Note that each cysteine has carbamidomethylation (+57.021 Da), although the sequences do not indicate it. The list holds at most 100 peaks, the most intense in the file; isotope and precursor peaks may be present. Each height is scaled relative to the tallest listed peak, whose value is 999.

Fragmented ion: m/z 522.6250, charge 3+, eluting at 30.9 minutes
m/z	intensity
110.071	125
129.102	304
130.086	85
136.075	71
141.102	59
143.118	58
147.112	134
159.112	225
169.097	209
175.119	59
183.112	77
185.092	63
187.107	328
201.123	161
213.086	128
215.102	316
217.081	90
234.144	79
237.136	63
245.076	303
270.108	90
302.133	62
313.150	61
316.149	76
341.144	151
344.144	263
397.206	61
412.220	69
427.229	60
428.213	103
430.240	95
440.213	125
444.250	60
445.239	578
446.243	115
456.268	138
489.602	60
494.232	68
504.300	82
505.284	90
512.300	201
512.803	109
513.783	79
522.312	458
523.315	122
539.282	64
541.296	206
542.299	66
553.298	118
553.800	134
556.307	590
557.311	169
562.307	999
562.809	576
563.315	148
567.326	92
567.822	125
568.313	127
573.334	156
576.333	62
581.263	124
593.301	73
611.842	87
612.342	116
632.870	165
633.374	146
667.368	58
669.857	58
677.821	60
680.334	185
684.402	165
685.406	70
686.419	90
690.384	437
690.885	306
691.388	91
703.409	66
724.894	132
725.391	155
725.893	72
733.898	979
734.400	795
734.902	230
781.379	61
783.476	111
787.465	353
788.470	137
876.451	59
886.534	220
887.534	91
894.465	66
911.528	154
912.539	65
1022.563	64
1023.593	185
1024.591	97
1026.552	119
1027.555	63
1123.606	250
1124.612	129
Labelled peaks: 147.112 = y1+ +K, 234.144 = y2+ +S, 445.239 = y4+ +PN, 573.334 = y5+ +K, 686.419 = y6+ +L, 787.465 = y7+ +T, 886.534 = y8+ +V, 1023.593 = y9+ +H, 512.300 = y9++, 576.333 = y10++ +Q, 632.870 = y11++ +L, 690.384 = y12++ +D, 733.898 = y13++ +S, 489.602 = y13+++, 187.107 = b2+ +VS, 302.133 = b3+ +D, 680.334 = b6+ +LQH, 129.102 = y1-H2O+, 130.086 = y1-NH3+, 427.229 = y4-H2O+, 428.213 = y4-NH3+, 556.307 = y5-NH3+, 567.326 = y10-H2O++, 724.894 = y13-H2O++, 725.391 = y13-NH3++, 169.097 = b2-H2O+, 397.206 = b4-H2O+, 159.112 = a2+, 183.112 = VT-H2O internal, 201.123 = VT internal, 237.136 = HV internal, 316.149 = SDL internal, 494.232 = DLQH internal, 110.071 = immonium H, 446.243 = y4+ 13C, 512.803 = y9++ 13C, 557.311 = y5-NH3+ 13C, 633.374 = y11++ 13C, 690.885 = y12++ 13C, 691.388 = y12++ 13C2, 725.893 = y13-NH3++ 13C, 734.400 = y13++ 13C, 734.902 = y13++ 13C2, 788.470 = y7+ 13C, 887.534 = y8+ 13C, 1024.591 = y9+ 13C
Likeliest peptide: VSDLQHVTLKPNSK 99%
PTMs: none; Theoretical neutral mass: 1564.8573 Da; Explained intensity: 55%

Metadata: The sample was obtained from Homo sapiens. These are HCD spectra.